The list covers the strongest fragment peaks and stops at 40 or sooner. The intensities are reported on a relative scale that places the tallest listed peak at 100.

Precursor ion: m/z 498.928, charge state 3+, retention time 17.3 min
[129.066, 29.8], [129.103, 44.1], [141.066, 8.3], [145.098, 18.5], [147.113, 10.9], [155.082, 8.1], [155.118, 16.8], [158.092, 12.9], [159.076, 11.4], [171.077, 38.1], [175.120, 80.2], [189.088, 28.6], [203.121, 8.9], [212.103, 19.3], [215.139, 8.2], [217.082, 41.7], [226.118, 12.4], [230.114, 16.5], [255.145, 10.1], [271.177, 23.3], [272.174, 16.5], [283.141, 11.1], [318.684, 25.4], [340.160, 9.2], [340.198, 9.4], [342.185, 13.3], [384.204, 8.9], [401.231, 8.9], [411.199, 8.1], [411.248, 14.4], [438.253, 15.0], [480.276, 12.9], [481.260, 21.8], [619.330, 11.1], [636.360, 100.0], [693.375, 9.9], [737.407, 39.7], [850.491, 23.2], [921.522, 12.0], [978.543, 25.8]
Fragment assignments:
175.120: y1 +R
411.248: y3 +HV
636.360: y5 +PQ
318.684: y5++
737.407: y6 +T
850.491: y7 +L
921.522: y8 +A
978.543: y9 +G
217.082: b2 +TD
158.092: y1-NH3
619.330: y5-NH3
189.088: a2
129.066: internal AG
141.066: internal GT-H2O
159.076: internal GT
212.103: internal AGT-H2O
215.139: internal LT
226.118: internal PQ
230.114: internal AGT
Ranking:
#1 TDAGTAGALTPQHVR [very high, 99%]
PTMs: none
Order taken from the database: T1-D2, A3-A6, P11-Q12, H13-V14

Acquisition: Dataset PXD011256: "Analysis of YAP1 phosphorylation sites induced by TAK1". This one is from Homo sapiens. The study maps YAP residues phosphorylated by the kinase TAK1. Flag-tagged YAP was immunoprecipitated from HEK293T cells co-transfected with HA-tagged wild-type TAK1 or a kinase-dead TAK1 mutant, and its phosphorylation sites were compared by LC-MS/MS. Sample details: strain: HEK293T; material: cells; genotype: Flag-YAP with HA-TAK1 kinase-dead overexpression; extract: anti-Flag immunoprecipitate (YAP). Protease used: trypsin. The mass spectrometer used was LTQ Orbitrap Elite, with HCD as the fragmentation method.